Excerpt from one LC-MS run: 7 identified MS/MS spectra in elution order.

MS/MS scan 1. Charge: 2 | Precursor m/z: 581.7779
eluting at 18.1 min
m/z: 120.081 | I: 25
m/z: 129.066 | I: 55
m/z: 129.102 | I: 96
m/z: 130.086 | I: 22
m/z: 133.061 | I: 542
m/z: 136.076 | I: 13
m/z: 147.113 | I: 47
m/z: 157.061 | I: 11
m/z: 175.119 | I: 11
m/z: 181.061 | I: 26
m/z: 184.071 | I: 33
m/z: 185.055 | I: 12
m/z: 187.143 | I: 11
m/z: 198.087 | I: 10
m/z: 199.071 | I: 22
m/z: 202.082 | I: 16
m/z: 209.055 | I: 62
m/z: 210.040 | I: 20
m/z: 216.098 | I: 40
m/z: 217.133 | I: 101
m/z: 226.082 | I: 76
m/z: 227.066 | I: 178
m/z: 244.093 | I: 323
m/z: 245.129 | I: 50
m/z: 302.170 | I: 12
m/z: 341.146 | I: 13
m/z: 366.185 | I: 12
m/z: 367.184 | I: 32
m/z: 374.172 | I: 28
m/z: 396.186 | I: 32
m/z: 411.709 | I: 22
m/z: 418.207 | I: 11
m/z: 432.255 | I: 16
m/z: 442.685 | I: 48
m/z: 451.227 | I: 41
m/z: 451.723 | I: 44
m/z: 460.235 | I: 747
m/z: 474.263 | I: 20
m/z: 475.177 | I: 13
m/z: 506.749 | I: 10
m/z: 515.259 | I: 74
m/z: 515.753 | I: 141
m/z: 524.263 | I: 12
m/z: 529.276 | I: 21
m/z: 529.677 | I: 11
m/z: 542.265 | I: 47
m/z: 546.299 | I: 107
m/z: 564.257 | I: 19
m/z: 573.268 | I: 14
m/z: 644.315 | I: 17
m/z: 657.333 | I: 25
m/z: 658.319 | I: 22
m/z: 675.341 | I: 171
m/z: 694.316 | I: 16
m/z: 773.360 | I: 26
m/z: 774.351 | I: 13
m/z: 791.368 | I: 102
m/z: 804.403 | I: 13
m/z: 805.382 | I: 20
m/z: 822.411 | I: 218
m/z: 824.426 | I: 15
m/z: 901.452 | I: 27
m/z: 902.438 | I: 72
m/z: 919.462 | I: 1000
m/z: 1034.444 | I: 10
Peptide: DQPFENREK (confidence 0.99)
Annotation: 120.08 = Imm-F | 129.10 = y1-H2O | 130.09 = y1-NH3 | 147.11 = y1 | 216.10 = a2 | 217.13 = int PF-CO | 226.08 = b2-H2O | 227.07 = b2-NH3 | 244.09 = b2 | 245.13 = int PF | 341.15 = b3 | 374.17 = int PFE | 411.71 = y6++ | 432.26 = y3 | 451.23 = y7-H2O++ | 451.72 = y7-NH3++ | 460.24 = y7++ | 515.26 = y8-H2O++ | 515.75 = y8-NH3++ | 524.26 = y8++ | 529.28 = y4-NH3 | 546.30 = y4 | 573.27 = precursor-NH3++ | 644.32 = int PFENR | 657.33 = y5-H2O | 658.32 = y5-NH3 | 675.34 = y5 | 773.36 = int PFENRE | 804.40 = y6-H2O | 805.38 = y6-NH3 | 822.41 = y6 | 901.45 = y7-H2O | 902.44 = y7-NH3 | 919.46 = y7

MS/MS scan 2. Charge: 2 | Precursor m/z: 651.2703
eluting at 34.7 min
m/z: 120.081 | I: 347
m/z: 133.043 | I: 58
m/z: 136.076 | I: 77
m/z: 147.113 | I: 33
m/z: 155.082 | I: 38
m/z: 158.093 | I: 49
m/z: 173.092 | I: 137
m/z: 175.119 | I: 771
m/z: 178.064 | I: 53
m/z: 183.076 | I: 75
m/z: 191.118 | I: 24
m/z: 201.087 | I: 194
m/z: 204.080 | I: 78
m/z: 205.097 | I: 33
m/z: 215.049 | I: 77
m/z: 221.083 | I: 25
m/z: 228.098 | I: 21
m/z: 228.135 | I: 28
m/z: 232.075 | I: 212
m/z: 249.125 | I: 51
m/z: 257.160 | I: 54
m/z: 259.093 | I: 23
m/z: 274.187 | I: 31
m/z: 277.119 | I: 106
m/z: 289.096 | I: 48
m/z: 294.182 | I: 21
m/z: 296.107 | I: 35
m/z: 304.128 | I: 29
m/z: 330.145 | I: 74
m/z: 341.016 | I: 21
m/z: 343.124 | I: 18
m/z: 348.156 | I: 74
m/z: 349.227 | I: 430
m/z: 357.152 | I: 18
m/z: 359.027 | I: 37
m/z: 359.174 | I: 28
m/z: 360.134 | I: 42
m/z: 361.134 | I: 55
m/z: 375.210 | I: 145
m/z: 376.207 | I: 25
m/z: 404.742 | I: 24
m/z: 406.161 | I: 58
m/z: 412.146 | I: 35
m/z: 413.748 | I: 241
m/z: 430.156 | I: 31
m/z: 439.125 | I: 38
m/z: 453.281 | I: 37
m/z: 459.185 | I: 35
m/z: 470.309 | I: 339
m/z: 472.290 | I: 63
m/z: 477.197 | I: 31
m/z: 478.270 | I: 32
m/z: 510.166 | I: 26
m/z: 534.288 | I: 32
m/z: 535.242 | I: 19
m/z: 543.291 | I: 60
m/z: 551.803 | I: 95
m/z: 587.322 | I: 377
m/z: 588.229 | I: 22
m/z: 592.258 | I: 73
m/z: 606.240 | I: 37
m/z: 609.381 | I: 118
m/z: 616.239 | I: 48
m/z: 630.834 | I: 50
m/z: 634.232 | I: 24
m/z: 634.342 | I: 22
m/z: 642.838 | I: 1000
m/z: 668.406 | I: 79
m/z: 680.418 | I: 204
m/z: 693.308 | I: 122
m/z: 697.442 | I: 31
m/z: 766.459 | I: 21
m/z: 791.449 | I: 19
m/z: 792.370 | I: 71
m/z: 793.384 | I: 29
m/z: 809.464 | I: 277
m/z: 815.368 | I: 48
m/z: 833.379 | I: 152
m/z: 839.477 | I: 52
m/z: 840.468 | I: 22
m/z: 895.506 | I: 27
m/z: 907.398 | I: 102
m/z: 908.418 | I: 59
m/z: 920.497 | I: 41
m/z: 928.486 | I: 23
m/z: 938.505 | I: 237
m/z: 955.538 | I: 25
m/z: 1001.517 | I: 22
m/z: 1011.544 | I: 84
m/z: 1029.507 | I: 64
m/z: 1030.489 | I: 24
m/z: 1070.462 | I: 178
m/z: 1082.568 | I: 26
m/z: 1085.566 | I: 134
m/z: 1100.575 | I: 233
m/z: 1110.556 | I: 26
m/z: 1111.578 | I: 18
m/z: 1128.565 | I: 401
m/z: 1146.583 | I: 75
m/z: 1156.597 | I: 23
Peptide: AC(cam)YDVTGC(cam)PMK (confidence 0.90)
Annotation: 133.04 = Imm-C(cam) | 136.08 = Imm-Y | 147.11 = y1 | 204.08 = a2 | 232.08 = b2 | 375.21 = y3 | 510.17 = b4 | 535.24 = y4 | 592.26 = y5 | 693.31 = y6 | 792.37 = y7 | 907.40 = y8 | 1070.46 = y9

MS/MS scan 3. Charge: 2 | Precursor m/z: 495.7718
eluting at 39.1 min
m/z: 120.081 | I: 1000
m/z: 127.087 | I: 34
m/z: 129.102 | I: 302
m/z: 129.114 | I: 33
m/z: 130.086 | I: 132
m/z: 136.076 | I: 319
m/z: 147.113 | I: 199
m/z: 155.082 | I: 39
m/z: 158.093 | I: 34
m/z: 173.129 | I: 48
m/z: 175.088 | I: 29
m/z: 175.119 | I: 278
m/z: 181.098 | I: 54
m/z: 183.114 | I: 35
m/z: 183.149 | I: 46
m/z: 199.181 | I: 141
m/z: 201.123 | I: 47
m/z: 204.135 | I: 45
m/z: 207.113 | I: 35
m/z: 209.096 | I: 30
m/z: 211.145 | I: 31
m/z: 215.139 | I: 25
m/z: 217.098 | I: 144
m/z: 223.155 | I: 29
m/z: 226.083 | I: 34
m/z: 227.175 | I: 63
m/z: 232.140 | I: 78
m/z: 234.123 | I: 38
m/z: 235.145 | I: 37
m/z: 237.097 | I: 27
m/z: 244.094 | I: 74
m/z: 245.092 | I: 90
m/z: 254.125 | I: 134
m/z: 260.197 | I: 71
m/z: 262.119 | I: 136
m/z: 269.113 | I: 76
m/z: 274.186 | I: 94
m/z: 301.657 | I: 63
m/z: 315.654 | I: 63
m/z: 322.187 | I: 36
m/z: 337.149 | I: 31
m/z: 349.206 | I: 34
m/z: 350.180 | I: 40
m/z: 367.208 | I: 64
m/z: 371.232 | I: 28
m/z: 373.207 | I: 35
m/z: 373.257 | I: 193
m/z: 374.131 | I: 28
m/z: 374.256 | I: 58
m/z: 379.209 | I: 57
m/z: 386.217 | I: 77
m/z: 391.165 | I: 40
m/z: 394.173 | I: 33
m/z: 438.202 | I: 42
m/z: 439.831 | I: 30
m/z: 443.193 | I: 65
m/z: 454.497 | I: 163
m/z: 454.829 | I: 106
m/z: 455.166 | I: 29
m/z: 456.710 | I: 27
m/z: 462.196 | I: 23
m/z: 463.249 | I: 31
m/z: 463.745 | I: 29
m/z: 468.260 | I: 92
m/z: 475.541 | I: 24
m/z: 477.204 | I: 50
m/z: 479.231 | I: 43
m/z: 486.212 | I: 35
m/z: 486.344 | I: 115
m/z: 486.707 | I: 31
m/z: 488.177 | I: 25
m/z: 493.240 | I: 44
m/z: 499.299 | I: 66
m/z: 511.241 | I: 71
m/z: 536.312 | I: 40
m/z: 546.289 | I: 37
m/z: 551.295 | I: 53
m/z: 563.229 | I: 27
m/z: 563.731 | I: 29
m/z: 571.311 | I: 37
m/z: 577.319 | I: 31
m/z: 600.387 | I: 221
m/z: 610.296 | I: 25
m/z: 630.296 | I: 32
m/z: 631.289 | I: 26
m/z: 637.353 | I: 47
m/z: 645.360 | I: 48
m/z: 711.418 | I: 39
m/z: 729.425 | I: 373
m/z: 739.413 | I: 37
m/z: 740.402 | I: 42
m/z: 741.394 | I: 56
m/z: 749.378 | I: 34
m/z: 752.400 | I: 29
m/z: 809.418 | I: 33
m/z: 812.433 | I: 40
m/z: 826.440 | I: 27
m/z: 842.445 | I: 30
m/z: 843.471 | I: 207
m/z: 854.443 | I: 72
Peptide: FNENIVVR (confidence 0.99)
Annotation: 120.08 = Imm-F | 129.11 = Imm-R | 158.09 = y1-NH3 | 175.12 = y1 | 234.12 = a2 | 245.09 = b2-NH3 | 262.12 = b2 | 274.19 = y2 | 373.26 = y3 | 374.13 = b3-NH3 | 391.17 = b3 | 486.34 = y4 | 488.18 = b4-NH3 | 600.39 = y5 | 711.42 = y6-H2O | 729.43 = y6 | 826.44 = y7-NH3 | 843.47 = y7

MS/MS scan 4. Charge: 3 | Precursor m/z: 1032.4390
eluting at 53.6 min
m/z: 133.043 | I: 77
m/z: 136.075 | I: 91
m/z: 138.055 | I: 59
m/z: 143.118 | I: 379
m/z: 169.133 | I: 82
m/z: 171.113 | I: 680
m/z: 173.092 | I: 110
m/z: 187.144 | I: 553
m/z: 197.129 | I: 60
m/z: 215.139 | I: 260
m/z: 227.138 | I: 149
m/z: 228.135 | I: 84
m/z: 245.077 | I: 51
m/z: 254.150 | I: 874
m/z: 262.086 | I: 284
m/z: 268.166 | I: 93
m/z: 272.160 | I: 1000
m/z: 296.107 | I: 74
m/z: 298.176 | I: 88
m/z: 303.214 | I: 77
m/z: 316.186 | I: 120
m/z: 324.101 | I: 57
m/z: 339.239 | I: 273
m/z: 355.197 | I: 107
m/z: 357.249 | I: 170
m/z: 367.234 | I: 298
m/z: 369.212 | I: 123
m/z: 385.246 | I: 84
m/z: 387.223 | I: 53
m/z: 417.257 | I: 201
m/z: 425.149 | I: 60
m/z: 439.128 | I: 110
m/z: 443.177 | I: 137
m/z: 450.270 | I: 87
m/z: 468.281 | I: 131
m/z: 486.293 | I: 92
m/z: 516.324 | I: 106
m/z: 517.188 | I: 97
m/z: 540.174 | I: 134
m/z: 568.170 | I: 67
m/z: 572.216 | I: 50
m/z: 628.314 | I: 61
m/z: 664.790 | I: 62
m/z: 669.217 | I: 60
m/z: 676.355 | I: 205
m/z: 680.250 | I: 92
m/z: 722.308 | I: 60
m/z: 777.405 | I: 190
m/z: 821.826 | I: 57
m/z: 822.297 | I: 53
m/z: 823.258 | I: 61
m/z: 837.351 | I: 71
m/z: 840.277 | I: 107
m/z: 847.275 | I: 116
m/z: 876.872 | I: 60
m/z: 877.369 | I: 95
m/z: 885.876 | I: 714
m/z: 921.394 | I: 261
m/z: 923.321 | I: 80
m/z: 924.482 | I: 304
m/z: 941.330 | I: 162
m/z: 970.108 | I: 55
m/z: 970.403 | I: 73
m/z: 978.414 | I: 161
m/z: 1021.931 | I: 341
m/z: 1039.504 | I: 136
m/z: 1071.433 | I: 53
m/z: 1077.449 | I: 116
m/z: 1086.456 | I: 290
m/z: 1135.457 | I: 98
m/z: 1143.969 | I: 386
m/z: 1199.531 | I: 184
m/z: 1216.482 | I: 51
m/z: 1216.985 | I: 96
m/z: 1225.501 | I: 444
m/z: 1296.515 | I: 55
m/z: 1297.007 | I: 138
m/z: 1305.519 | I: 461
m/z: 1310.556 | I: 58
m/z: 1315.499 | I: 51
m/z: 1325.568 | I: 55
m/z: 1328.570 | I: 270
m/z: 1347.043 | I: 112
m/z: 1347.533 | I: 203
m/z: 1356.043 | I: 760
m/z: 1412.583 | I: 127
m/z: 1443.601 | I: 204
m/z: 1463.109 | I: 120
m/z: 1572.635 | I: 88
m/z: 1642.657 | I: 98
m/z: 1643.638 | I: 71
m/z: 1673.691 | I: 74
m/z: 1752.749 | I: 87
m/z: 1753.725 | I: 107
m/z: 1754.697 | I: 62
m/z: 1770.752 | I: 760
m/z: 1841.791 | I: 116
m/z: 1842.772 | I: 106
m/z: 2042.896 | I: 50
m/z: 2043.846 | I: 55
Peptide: VATITC(cam)YDESNAPTEDEC(cam)DFTC(cam)VNRK (confidence 0.99)
Annotation: 133.04 = Imm-C(cam) | 136.08 = Imm-Y | 143.12 = a2 | 171.11 = b2 | 173.09 = int AT | 187.14 = int TI-CO | 197.13 = int TI-H2O | 215.14 = int TI | 245.08 = int DE | 254.15 = b3-H2O | 262.09 = int TC(cam) | 272.16 = b3 | 296.11 = int C(cam)Y-CO | 298.18 = int TIT-H2O | 303.21 = y2 | 316.19 = int TIT | 324.10 = int C(cam)Y | 357.25 = a4 | 367.23 = b4-H2O | 385.25 = b4 | 387.22 = int ATIT | 417.26 = y3 | 425.15 = int TC(cam)Y | 439.13 = int C(cam)YD | 443.18 = int PTED | 468.28 = b5-H2O | 486.29 = b5 | 516.32 = y4 | 540.17 = int TC(cam)YD | 568.17 = int C(cam)YDE | 572.22 = int PTEDE | 628.31 = b6-H2O | 664.79 = y10++ | 676.36 = y5 | 722.31 = y11++ | 777.41 = y6 | 837.35 = y13++ | 876.87 = y14-H2O++ | 877.37 = y14-NH3++ | 885.88 = y14++ | 921.39 = y15++ | 924.48 = y7 | 978.41 = y16++ | 1021.93 = y17++ | 1039.50 = y8 | 1077.45 = y18-H2O++ | 1086.46 = y18++ | 1135.46 = y19-NH3++ | 1143.97 = y19++ | 1199.53 = y9 | 1216.48 = y20-H2O++ | 1216.99 = y20-NH3++ | 1225.50 = y20++ | 1296.52 = y21-H2O++ | 1297.01 = y21-NH3++ | 1305.52 = y21++ | 1310.56 = y10-H2O | 1325.57 = b12 | 1328.57 = y10 | 1347.04 = y22-H2O++ | 1347.53 = y22-NH3++ | 1356.04 = y22++ | 1412.58 = y23++ | 1443.60 = y11 | 1463.11 = y24++ | 1572.64 = y12 | 1673.69 = y13 | 1752.75 = y14-H2O | 1753.73 = y14-NH3 | 1770.75 = y14 | 1841.79 = y15

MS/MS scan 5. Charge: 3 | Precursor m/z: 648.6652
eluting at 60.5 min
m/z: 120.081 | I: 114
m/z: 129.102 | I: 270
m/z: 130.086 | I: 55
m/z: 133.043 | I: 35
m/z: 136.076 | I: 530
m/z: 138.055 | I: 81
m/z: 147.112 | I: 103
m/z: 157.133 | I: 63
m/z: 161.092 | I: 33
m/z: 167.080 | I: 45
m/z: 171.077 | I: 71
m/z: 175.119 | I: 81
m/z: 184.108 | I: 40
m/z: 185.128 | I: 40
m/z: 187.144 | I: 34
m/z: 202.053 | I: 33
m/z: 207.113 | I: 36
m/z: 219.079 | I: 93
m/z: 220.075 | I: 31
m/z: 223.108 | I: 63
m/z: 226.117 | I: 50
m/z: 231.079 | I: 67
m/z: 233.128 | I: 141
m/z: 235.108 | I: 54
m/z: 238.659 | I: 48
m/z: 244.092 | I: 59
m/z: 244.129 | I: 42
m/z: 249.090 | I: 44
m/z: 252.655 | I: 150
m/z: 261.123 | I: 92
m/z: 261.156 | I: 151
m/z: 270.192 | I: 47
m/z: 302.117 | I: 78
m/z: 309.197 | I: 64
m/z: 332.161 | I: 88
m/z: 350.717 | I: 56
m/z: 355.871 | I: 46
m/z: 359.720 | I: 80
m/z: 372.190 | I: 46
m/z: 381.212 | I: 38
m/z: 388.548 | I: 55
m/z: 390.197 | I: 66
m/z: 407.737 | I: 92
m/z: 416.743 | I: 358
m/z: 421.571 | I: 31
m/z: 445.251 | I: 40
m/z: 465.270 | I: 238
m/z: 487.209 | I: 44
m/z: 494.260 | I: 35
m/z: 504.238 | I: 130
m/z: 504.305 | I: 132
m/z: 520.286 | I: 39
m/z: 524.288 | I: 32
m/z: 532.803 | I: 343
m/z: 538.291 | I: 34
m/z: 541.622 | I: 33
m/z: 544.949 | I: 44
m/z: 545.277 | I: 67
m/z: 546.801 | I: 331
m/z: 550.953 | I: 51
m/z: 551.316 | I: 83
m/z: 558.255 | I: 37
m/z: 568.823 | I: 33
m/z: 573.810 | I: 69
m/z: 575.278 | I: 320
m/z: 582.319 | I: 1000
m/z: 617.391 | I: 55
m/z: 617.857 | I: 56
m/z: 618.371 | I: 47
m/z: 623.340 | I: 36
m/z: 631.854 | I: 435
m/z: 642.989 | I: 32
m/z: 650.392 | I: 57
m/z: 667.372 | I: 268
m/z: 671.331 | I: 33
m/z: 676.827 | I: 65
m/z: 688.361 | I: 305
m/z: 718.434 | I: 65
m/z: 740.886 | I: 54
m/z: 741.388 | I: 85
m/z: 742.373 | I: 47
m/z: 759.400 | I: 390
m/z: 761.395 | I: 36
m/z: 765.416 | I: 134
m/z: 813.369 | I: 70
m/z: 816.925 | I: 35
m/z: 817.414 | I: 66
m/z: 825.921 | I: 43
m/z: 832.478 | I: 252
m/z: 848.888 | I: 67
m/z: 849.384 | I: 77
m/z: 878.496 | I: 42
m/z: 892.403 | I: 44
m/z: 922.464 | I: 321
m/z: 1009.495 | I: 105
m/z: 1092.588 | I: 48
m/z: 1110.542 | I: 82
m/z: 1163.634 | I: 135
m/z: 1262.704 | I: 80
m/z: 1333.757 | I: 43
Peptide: QMLKEM(ox)TSTIDVGLSFK (confidence 0.85); alternatively QM(ox)LKEMTSTIDVGLSFK (confidence 0.05)
Positional isomers that this scan does not fully resolve.
Annotation for the first candidate: 120.08 = Imm-F | 129.10 = y1-H2O | 130.09 = y1-NH3 | 147.11 = y1 | 381.21 = y3 | 551.32 = y5 | 642.99 = precursor-NH3+++ | 650.39 = y6 | 765.42 = y7 | 878.50 = y8

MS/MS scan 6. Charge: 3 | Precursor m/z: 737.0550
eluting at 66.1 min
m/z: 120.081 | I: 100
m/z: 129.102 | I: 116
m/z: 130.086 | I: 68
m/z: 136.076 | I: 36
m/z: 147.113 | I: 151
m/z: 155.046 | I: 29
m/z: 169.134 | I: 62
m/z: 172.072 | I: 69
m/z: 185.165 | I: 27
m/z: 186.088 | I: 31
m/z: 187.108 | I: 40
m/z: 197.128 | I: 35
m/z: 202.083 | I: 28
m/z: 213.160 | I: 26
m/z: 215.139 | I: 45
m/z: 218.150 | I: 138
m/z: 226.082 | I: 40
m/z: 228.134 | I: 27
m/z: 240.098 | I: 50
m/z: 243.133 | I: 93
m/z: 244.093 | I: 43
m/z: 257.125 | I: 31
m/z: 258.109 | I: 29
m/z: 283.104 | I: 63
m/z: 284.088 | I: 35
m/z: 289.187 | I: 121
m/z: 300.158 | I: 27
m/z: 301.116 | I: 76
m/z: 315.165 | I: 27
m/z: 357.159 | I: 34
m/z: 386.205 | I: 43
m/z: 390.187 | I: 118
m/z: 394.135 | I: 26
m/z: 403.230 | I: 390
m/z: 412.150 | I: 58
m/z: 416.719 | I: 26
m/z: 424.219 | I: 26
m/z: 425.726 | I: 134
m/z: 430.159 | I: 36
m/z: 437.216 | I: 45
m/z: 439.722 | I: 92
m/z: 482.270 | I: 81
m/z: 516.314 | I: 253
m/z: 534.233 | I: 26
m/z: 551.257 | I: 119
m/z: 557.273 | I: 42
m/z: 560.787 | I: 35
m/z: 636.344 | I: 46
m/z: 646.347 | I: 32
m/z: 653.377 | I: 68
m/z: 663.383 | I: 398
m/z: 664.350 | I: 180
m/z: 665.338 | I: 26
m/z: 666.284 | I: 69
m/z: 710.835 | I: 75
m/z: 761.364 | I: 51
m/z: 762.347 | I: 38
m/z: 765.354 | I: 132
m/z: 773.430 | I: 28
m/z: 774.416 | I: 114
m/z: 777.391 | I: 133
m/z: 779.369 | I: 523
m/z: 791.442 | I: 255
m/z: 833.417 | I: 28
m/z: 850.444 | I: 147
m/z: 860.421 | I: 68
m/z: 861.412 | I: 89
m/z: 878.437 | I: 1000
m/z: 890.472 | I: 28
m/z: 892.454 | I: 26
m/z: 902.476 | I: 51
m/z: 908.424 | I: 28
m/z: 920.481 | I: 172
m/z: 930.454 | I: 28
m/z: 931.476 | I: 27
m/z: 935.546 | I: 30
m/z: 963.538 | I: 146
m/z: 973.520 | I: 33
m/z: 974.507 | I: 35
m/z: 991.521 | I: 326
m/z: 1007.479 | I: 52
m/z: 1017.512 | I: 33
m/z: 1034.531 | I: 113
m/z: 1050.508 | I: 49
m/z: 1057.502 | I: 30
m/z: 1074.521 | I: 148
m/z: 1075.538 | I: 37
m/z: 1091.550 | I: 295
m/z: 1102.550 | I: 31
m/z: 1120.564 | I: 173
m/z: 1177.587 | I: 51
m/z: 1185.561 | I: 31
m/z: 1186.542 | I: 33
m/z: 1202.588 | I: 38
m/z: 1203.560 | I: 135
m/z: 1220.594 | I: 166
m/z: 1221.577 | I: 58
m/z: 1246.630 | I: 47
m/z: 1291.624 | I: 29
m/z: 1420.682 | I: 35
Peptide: SVALDRHAIPVC(cam)LPTADFAR (confidence 0.90)
Annotation: 120.08 = Imm-F | 187.11 = b2 | 416.72 = b8-H2O++ | 425.73 = b8++ | 482.27 = b9++ | 777.39 = y7 | 833.42 = b8-NH3 | 850.44 = b8 | 890.47 = y8 | 935.55 = a9 | 963.54 = b9 | 1050.51 = y9 | 1246.63 = y11
Probably mixed in: LGEHNIDVLEGNEQFINAAK, 3+, precursor 737.71. Ions: 147.11 = y1 | 218.15 = y2 | 289.19 = y3 | 300.16 = b3 | 403.23 = y4 | 437.22 = b4 | 516.31 = y5 | 551.26 = b5 | 663.38 = y6 | 779.37 = b7 | 791.44 = y7 | 878.44 = b8 | 920.48 = y8 | 991.52 = b9 | 1034.53 = y9 | 1091.55 = y10 | 1120.56 = b10 | 1177.59 = b11 | 1220.59 = y11 | 1291.62 = b12 | 1420.68 = b13

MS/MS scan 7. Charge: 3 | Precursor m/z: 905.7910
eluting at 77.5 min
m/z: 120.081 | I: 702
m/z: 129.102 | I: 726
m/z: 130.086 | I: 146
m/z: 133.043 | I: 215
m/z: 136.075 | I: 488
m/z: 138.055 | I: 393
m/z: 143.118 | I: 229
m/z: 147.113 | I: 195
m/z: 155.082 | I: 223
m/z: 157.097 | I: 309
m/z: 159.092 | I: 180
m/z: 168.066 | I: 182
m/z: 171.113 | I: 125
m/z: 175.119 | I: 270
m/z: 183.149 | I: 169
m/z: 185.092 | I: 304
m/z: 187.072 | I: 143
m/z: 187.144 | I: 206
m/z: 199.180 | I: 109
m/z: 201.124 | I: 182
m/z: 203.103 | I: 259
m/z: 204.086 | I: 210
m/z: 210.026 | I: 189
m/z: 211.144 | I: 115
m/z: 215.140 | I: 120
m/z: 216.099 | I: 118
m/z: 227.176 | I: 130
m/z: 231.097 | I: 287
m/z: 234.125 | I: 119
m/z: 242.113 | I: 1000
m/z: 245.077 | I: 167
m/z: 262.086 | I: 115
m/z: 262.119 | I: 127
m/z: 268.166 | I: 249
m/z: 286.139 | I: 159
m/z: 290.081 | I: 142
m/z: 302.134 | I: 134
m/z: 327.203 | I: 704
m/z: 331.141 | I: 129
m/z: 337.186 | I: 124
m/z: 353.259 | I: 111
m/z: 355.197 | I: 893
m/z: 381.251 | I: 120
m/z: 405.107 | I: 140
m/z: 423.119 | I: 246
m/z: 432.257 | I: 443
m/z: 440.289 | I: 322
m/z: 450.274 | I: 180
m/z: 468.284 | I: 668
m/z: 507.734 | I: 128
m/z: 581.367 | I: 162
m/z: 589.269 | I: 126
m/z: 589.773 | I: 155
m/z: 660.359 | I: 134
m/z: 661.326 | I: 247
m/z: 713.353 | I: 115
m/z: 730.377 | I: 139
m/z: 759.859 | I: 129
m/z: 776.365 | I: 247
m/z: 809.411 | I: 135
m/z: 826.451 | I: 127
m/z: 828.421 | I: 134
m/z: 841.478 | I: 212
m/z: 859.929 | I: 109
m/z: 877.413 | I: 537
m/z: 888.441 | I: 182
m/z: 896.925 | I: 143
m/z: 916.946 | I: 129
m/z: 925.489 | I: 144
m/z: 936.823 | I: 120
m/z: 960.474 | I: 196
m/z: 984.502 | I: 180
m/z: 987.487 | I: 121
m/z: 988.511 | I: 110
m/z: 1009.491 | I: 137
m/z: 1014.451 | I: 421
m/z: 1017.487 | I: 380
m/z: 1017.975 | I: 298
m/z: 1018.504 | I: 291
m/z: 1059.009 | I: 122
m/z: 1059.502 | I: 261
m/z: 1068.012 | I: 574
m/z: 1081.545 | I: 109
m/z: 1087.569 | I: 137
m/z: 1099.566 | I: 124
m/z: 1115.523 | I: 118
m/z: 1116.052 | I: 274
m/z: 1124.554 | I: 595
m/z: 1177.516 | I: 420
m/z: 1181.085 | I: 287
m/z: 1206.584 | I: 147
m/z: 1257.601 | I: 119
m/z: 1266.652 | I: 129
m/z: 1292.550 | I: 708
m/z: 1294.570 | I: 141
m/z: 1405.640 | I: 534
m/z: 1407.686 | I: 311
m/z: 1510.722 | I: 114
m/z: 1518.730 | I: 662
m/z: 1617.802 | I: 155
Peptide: SPGLIITNSNTVLLDYHTDNDGLSR (confidence 0.99)
Annotation: 136.08 = Imm-Y | 143.12 = int GL-CO | 155.08 = int PG | 157.10 = a2 | 171.11 = int GL | 175.12 = y1 | 185.09 = b2 | 187.14 = int IT-CO | 199.18 = int LI-CO | 201.12 = int TV | 215.14 = int IT | 216.10 = int TN | 227.18 = int LI | 242.11 = b3 | 268.17 = int PGL | 286.14 = int DGL | 327.20 = a4 | 337.19 = b4-H2O | 355.20 = b4 | 381.25 = int PGLI | 432.26 = y4 | 440.29 = a5 | 450.27 = b5-H2O | 468.28 = b5 | 507.73 = y9++ | 581.37 = b6 | 589.27 = y10++ | 589.77 = y10++ isotope | 661.33 = y6 | 759.86 = y13++ | 776.37 = y7 | 809.41 = y14++ | 859.93 = y15++ | 877.41 = y8 | 916.95 = y16++ | 960.47 = y17++ | 1014.45 = y9 | 1017.49 = y18++ | 1059.01 = y19-H2O++ | 1059.50 = y19-NH3++ | 1068.01 = y19++ | 1081.55 = b11-NH3 | 1115.52 = y20-H2O++ | 1116.05 = y20-NH3++ | 1124.55 = y20++ | 1177.52 = y10 | 1181.09 = y21++ | 1292.55 = y11 | 1405.64 = y12 | 1518.73 = y13 | 1617.80 = y14

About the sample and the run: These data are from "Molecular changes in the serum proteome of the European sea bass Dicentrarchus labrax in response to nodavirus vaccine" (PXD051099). Source species: Dicentrarchus labrax. The study characterises the serum proteome of European sea bass by shotgun proteomics and compares serum from fish vaccinated against red-spotted grouper nervous necrosis nodavirus (RGNNV) with serum from unvaccinated fish. Recorded for this sample: material: blood serum. Cleaved with trypsin. Recorded on Orbitrap Exploris 480.